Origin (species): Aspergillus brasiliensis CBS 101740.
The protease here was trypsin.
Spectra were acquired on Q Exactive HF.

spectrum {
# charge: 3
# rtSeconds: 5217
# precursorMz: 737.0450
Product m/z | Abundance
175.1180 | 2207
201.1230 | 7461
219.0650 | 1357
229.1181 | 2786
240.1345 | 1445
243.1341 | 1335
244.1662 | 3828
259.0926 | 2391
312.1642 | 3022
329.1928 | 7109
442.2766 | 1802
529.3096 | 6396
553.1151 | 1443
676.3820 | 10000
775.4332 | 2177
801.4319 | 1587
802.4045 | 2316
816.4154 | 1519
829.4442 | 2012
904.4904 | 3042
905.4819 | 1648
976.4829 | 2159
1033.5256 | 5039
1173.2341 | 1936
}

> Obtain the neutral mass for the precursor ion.
2208.113 Da, where the mass equals 3 times (m/z − 1.00728).

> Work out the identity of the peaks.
{"175.12": "y1 +R", "329.19": "y3 +PG", "442.28": "y4 +I", "529.31": "y5 +S", "676.38": "y6 +F", "775.43": "y7 +V", "904.49": "y8 +E", "1033.53": "y9 +E", "229.12": "b2 +DL", "829.44": "b7", "976.48": "b8 +M[Oxidation]", "312.16": "y3-NH3", "201.12": "a2", "243.13": "int(IE)", "259.09": "int(EE)"}

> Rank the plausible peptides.
1. DLDKPFLM[Oxidation]SIEEVFSIPGR (confident)

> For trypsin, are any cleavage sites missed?
No, none.

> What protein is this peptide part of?
Elongation factor Tu (ASPBRDRAFT_122169, A0A1L9UQ07), residues 248 to 266.

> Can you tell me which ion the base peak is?
m/z 676.3820 is y6: the last 6 residues (FSIPGR), charge 1+.